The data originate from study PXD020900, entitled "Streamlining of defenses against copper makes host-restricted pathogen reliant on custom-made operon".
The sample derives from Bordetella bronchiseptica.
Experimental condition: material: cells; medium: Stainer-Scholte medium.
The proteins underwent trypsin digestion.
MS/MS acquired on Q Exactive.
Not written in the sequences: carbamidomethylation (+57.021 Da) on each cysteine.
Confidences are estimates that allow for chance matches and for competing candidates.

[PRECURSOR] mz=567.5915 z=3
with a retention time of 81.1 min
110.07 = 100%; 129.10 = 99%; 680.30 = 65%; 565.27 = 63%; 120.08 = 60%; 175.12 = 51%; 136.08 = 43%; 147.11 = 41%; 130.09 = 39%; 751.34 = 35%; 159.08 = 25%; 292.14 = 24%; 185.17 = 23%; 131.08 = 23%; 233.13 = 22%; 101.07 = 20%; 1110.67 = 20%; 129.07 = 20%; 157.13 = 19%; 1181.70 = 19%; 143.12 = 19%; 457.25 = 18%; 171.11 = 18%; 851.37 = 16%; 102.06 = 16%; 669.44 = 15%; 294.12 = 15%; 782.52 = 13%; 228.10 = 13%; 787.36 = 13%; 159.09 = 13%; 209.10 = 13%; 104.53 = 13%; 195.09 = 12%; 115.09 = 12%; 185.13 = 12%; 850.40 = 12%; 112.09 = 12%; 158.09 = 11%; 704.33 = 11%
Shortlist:
  LKDM(ox)EAM(ox)VADGGFER [90%]
Formula: C70H113N19O26S2
Calculated monoisotopic mass: 1699.7546 Da
Cleavages seen: 6 of 14
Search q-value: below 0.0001
Protein: Small ribosomal subunit protein uS2 (rpsB, Q7WJ94)
Protein positions: 112-126
Fragment annotation: 102.06 [imm(E)] | 112.09 [imm(R-NH3)] | 120.08 [imm(F)] | 158.09 [y1-NH3] | 175.12 [y1] | 565.27 [y5] | 680.30 [y6] | 704.33 [b6] | 751.34 [y7] | 787.36 [b7-CH4SO] | 850.40 [y8] | 851.37 [b7]
Probably mixed in: GAVPGHAGGDVIVRPAVK (3+, m/z 567.33): 129.07 [b2] | 147.11 [y1] | 669.44 [y6] | 782.52 [y7] | 1110.67 [y11] | 1181.70 [y12]